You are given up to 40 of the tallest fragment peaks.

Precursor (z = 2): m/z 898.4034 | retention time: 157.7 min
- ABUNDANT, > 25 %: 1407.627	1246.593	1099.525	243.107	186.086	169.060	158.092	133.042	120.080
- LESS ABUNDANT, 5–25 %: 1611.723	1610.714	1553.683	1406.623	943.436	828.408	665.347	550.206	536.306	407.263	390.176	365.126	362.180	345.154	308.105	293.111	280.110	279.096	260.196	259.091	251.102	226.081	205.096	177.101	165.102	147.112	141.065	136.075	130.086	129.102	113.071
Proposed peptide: NAGFC[Carbamidomethyl]FGVDYEEFLK
Estimated probability: 0.99
Chemical formula: C83H114N18O25S
Calculated mass: 1794.7923 Da
Explained intensity: 95%
Backbone bonds with an ion: 12 of 14
Source protein: BMA-MYO-3 (Bma-myo-3, A0A1P6BIP7)
Fragment ions: 147.112 is y1 | 260.196 is y2 | 407.263 is y3 | 536.306 is y4 | 665.347 is y5 | 828.408 is y6 | 943.436 is y7 | 1099.525 is y9 | 1246.593 is y10 | 1406.623 is y11 | 1553.683 is y12 | 1610.714 is y13 | 186.086 is b2 | 243.107 is b3 | 390.176 is b4 | 550.206 is b5 | 129.102 is y1-H2O | 130.086 is y1-NH3 | 169.060 is b2-NH3 | 226.081 is b3-NH3 | 158.092 is a2 | 362.180 is a4 | 177.101 is GF-CO internal | 205.096 is GF internal | 251.102 is DY-CO internal | 259.091 is EE internal | 279.096 is DY internal | 280.110 is FC[Carbamidomethyl]-CO internal | 293.111 is YE internal | 308.105 is FC[Carbamidomethyl] internal | 365.126 is GFC[Carbamidomethyl] internal | 120.080 is imm F | 133.042 is imm C(cam) | 136.075 is imm Y | 1407.627 is y11 isotope | 1611.723 is y13 isotope

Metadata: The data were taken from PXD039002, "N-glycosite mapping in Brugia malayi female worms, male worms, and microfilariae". Organism: Brugia malayi. The sample: material: whole worms; time: adult male; treatment: PNGase F deglycosylation in 18O water; extract: total tryptic peptides (no enrichment). The proteins were cleaved with trypsin. Mass spectrometer used: Q Exactive.